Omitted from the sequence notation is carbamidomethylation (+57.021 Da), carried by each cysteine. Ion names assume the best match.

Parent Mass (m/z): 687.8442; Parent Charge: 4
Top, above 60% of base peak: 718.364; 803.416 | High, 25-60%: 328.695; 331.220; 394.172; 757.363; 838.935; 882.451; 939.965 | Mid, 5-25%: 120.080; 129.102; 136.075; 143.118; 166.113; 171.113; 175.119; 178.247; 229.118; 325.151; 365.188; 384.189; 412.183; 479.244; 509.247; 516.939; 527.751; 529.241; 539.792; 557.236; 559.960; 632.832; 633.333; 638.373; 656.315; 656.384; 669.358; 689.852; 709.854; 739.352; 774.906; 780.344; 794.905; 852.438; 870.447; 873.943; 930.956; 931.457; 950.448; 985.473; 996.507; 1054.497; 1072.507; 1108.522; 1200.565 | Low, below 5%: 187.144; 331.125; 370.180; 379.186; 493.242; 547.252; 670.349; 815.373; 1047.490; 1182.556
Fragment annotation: 120.080 -> F immonium; 143.118 -> a2; 166.113 -> y2 2+; 171.113 -> b2; 175.119 -> y1; 229.118 -> int. ID; 328.695 -> y5 2+; 331.125 -> int. DSAG; 331.220 -> y2; 370.180 -> b7-H2O 2+; 379.186 -> b7 2+; 479.244 -> y12 3+; 493.242 -> b9 2+; 509.247 -> b5; 516.939 -> y13 3+; 527.751 -> b10-H2O 2+; 539.792 -> y9 2+; 632.832 -> y10 2+; 633.333 -> y10 2+ M+1; 638.373 -> y5-H2O; 656.315 -> b6; 656.384 -> y5; 689.852 -> y11 2+; 709.854 -> y12-NH3 2+; 718.364 -> y12 2+; 739.352 -> b7-H2O; 757.363 -> b7; 774.906 -> y13 2+; 794.905 -> y14-NH3 2+; 803.416 -> y14 2+; 838.935 -> y15 2+; 852.438 -> b8-H2O; 870.447 -> b8; 873.943 -> y16-NH3 2+; 882.451 -> y16 2+; 930.956 -> y17-H2O 2+; 931.457 -> y17-NH3 2+; 939.965 -> y17 2+; 985.473 -> b9; 996.507 -> y18 2+; 1054.497 -> b10-H2O; 1072.507 -> b10; 1182.556 -> b12-H2O; 1200.565 -> b12
Best match: GLSHNFTIDSAGIGNWHIGDLPDRR
How sure: 0.99
Modifications: none
Formula: C120H182N38O37
Calculated monoisotopic mass: 2747.3528 Da
Matched intensity: 81%
Bond coverage: 16 of 24

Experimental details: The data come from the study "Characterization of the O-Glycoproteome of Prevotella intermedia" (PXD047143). The material is from Prevotella intermedia ATCC 25611 = DSM 20706. Experimental condition: strain: ATCC 25611. Digestion of the proteins employed trypsin. MS used: Orbitrap Fusion Lumos.